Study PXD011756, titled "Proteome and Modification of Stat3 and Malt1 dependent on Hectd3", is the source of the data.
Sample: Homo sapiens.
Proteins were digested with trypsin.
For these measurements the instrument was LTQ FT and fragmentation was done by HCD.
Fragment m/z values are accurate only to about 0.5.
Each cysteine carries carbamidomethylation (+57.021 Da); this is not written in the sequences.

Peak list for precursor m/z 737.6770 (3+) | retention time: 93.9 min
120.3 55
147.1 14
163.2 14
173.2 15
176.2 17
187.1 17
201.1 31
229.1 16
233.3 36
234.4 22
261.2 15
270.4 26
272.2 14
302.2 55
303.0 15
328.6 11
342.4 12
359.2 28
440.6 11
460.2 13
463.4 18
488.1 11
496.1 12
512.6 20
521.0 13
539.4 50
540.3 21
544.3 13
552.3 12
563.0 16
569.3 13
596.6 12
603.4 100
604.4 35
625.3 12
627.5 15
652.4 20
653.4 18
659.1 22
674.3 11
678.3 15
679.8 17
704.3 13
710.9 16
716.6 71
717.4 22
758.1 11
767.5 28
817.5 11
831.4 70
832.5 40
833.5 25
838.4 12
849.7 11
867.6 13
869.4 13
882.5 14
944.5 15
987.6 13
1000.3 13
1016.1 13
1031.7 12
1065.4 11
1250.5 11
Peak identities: 716.6 [b13^2+]; 120.3 [imm. F]; 512.6 [y14^3+ or y9^2+]; 147.1 [y1]; 625.3 [y11^2+]
Sequence: ACSKTEDNGPKEDSSLPTFK
How sure: likely, 70%